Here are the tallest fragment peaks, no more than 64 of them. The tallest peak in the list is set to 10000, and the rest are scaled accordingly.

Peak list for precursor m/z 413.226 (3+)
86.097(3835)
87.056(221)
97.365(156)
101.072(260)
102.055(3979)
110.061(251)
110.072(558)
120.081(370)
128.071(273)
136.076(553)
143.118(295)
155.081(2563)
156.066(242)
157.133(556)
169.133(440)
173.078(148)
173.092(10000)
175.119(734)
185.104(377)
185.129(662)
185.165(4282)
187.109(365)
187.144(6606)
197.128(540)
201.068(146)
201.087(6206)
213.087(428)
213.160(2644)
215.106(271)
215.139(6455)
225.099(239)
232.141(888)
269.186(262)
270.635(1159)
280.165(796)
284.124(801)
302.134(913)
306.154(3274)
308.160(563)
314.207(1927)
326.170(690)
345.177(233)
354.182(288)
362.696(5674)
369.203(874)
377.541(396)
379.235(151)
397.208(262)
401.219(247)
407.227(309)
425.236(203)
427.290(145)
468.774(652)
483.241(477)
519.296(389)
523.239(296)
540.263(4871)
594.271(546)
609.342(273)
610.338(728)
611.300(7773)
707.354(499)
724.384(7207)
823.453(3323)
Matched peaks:
175.119 → y1+
232.141 → y2+
369.203 → y3+
185.104 → y3++
483.241 → y4+
540.263 → y5+
270.635 → y5++
611.300 → y6+
306.154 → y6++
724.384 → y7+
362.696 → y7++
823.453 → y8+
468.774 → y9++
519.296 → y10++
201.087 → b2+
302.134 → b3+
523.239 → y5-NH3+
594.271 → y6-NH3+
707.354 → y7-NH3+
354.182 → y7-NH3++
284.124 → b3-H2O+
397.208 → b4-H2O+
173.092 → a2+
407.227 → precursor-H2O+++
157.133 → int(LA-CO)
185.129 → int(LA)
185.165 → int(LV-CO)
187.144 → int(TL-CO)
197.128 → int(TL-H2O)
213.160 → int(LV)
215.139 → int(TL)
314.207 → int(TLV)
427.290 → int(TLVL)
86.097 → imm L/I
87.056 → imm N
102.055 → imm E
110.072 → imm H
Rank 1: AETLVLAGNHGR (prob. 0.99)
Cleavages seen: 10 of 11
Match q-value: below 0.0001
Organism: Paracoccus denitrificans
Measured neutral mass: 1236.656 Da
Residues whose order the peaks leave open: A1-E2

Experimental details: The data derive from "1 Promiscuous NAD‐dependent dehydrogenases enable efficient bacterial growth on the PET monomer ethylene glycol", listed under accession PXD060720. The sample under study is from Paracoccus denitrificans SD1. Conditions of this sample: material: cells. Cleaved with trypsin. MS2 spectra: HCD, acquired on Orbitrap Exploris 480.